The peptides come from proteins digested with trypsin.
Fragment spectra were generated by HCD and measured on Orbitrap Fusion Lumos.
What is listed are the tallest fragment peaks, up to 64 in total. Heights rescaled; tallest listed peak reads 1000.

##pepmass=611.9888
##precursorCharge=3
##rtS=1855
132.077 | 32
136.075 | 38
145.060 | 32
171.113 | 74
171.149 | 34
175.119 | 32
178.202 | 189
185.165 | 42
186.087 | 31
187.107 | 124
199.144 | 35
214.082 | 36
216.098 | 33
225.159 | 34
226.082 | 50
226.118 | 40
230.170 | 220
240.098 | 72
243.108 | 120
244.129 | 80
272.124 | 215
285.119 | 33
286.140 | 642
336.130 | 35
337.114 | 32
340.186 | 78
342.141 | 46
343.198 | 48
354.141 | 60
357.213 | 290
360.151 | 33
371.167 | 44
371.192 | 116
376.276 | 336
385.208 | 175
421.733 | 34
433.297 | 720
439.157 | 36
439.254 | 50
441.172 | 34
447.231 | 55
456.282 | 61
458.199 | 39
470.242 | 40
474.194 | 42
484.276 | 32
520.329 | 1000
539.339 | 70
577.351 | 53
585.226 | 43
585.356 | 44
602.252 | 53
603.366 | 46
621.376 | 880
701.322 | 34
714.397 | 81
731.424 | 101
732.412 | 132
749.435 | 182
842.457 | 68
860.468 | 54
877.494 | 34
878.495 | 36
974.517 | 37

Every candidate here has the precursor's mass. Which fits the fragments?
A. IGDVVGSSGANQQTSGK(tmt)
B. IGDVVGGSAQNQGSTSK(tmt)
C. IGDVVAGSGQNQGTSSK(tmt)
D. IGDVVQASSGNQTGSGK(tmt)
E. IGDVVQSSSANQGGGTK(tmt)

Candidate A. The b and y ions that match come to 11 for A, 5 for B, 5 for C, 8 for D and 5 for E.

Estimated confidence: 0.99
Fragment assignments: y1 at 376.276, y2 at 433.297, y3 at 520.329, y4 at 621.376, y5 at 749.435, y6 at 877.494, y6^2 at 439.254, b2 at 171.113, b3 at 286.140, b4 at 385.208, b5 at 484.276, y4-H2O at 603.366, y5-H2O at 731.424, y5-NH3 at 732.412, y6-NH3 at 860.468, y7-NH3 at 974.517, a4 at 357.213, a5 at 456.282, int GS at 145.060, int VV-CO at 171.149, int AN at 186.087, int VV at 199.144, int SGA at 216.098, int VGS-H2O at 226.118, int NQ at 243.108, int VGS at 244.129, int GDV at 272.124, int VVGS at 343.198, int NQQ at 371.167, int GDVV at 371.192, whole tag at 230.170, y6 iso1 at 878.495